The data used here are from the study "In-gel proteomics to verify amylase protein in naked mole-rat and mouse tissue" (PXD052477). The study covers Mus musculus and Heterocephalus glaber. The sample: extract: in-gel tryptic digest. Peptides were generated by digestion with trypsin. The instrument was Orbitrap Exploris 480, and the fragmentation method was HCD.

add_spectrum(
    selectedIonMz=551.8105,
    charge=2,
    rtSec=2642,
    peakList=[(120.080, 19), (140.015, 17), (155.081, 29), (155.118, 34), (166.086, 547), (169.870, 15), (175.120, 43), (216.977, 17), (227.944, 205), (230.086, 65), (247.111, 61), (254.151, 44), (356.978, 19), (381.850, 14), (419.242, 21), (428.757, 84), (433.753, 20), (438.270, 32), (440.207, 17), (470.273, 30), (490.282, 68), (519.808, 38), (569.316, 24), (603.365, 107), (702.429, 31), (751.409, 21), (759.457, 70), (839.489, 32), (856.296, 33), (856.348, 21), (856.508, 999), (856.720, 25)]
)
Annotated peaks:
175.120: y1
419.242: y3
490.282: y4
603.365: y5
702.429: y6
759.457: y7
856.508: y8
428.757: y8^2
247.111: b2
839.489: y8-NH3
519.808: prec-CH4SO^2
155.081: int PG
254.151: int PGV
438.270: int PGVLA
569.316: int PGVLAM
Candidate: VM(ox)PGVLAMIR [0.99]
PTMs: oxidation on M2; Molecular formula: C48H87N13O12S2; Theoretical neutral mass: 1101.6039 Da; Share of listed intensity explained: 60%; Observed mass: 1101.606 Da